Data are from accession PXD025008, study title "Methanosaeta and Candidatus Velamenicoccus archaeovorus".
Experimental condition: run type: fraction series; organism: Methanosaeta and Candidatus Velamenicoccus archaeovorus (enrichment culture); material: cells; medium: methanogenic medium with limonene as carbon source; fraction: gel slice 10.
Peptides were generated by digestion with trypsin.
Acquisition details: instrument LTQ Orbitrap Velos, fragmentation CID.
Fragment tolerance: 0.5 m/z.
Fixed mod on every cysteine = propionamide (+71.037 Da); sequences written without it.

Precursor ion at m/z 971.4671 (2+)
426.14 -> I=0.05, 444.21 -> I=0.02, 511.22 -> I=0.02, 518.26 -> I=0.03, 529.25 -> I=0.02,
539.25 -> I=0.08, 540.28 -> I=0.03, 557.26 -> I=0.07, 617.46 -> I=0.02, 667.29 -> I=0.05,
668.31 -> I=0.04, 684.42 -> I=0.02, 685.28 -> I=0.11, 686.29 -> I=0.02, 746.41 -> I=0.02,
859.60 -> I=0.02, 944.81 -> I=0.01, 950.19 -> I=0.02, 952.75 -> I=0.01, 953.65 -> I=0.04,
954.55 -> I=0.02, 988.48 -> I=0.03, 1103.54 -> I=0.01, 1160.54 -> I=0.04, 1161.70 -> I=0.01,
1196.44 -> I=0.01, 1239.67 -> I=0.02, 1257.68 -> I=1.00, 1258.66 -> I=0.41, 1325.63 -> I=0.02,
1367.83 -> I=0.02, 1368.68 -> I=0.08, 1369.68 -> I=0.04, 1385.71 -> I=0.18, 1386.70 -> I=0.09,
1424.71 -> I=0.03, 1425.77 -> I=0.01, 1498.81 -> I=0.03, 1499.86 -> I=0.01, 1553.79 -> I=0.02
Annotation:
- 426.14: b4-H2O
- 444.21: b4
- 518.26: y4
- 539.25: b5-H2O
- 557.26: b5
- 617.46: y5
- 667.29: b6-H2O
- 685.28: b6
- 686.29: b6 M+1
- 746.41: y6
- 859.60: y7
- 988.48: y8
- 1160.54: y10
- 1161.70: y10 M+1
- 1239.67: y11-H2O
- 1257.68: y11
- 1258.66: y11 M+1
- 1325.63: b12
- 1368.68: y12-NH3
- 1369.68: y12-NH3 M+1
- 1385.71: y12
- 1386.70: y12 M+1
- 1424.71: b13
- 1425.77: b13 M+1
- 1498.81: y13
- 1499.86: y13 M+1
- 1553.79: b14
Assignment: EADQIQPGDELEVELEK (prob. 99%)
PTMs: none; Formula: C82H132N20O34; Precursor mass error: -0.9 ppm